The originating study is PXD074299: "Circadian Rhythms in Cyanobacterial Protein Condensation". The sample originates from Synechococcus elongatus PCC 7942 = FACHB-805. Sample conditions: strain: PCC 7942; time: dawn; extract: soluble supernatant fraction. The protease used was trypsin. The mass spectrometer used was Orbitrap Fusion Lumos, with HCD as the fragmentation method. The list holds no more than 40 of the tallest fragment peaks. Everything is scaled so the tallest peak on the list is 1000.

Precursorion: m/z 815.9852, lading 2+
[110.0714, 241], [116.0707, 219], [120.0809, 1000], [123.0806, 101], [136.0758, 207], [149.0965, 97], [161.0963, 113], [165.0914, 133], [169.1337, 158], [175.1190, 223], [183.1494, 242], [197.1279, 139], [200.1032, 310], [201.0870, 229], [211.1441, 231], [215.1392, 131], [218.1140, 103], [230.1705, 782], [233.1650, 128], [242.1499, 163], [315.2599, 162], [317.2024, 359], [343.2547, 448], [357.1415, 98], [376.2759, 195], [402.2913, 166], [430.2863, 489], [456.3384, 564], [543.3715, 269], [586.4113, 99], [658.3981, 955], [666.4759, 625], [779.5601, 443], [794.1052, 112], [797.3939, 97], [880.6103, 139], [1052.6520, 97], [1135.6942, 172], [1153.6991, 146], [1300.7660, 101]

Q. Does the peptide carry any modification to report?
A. Yes. Mods: a TMT 6/10/11-plex tag on the N-terminus.

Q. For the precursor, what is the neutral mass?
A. With 1.00728 as the proton mass, (m/z − 1.00728) × 2 = 1629.956 Da.

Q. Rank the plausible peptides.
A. (tmt)-ILPLLTDGTFLQA [high]

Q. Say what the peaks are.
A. 120.0809 F immonium; 230.1705 whole tag; 666.4759 b4; 456.3384 b2; 343.2547 b1; 779.5601 b5; 200.1032 y2-H2O; 201.0870 y2-NH3; 1135.6942 b9-H2O; 315.2599 a1; 1153.6991 b9; 880.6103 b6; 218.1140 y2; 1300.7660 b10; 1052.6520 b8

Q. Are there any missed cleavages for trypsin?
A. It has none.